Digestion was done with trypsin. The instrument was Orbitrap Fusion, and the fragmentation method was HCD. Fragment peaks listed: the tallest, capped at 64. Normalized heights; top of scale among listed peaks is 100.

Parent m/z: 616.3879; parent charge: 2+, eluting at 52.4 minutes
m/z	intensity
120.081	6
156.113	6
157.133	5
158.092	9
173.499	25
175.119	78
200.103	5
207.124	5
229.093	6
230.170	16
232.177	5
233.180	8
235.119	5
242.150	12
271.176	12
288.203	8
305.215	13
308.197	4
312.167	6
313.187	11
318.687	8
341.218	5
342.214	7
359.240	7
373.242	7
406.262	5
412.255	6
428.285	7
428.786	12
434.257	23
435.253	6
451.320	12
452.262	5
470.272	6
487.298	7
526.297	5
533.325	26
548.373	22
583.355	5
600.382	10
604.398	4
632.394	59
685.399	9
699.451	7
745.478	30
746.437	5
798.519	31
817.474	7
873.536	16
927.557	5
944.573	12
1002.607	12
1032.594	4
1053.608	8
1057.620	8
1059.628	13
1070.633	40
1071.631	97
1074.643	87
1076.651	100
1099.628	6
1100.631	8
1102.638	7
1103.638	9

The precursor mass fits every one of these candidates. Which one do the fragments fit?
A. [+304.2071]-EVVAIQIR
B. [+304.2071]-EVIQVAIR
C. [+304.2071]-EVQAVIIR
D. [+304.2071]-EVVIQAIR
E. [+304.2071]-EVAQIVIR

D, i.e. [+304.2071]-EVVIQAIR.

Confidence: high
Peak assignments: 158.09 y1-NH3; 175.12 y1; 271.18 y2-NH3; 288.20 y2; 305.22 intact tag; 313.19 int. IQA; 341.22 int. VIQ; 342.21 y3-NH3; 359.24 y3; 406.26 a1; 412.26 int. VIQA; 434.26 b1; 470.27 y4-NH3; 487.30 y4; 533.33 b2; 583.36 y5-NH3; 600.38 y5; 604.40 a3; 632.39 b3; 699.45 y6; 745.48 b4; 798.52 y7; 873.54 b5; 944.57 b6
Likely co-fragmented peptide: [+304.2071]-LQAEAPHIVVGTPGR (3+, m/z 617.02): 685.40 y7; 746.44 b4; 817.47 b5; 1032.59 y10; 1103.64 y11